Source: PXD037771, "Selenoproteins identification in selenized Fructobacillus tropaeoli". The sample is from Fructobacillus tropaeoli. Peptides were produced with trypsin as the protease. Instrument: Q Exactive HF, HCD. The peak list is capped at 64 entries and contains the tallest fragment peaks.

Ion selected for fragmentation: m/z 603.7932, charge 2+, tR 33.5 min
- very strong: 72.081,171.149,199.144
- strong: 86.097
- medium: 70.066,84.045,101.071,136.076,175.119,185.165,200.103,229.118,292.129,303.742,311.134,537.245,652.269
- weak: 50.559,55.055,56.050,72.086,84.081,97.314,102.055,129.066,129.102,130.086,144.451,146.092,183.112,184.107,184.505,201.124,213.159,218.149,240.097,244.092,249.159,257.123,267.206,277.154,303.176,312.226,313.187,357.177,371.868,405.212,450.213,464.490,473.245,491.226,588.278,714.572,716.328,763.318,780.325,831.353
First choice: VVLDQDSM(+15.99)QR
Match probability: 99%
Runners-up: none
Modified residues: oxidation on M8
Formula: C48H83N15O19S
Precursor error: +0.7 ppm
Bonds covered: 8 of 9
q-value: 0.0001
Species: Fructobacillus tropaeoli
Fragment matches: 72.081: Imm-V; 84.045: Imm-Q-NH3; 86.097: Imm-L/I; 101.071: Imm-Q; 171.149: a2+; 175.119: y1+; 185.165: internal VL-CO; 199.144: b2+; 201.124: internal LD-CO; 213.159: internal VL; 229.118: internal LD; 244.092: internal DQ; 303.176: y2+; 312.226: b3+; 357.177: internal LDQ; 450.213: y3+; 473.245: y4-CH4SO+; 537.245: y4+; 652.269: y5+; 716.328: y6-CH4SO+; 780.325: y6+; 831.353: y7-CH4SO+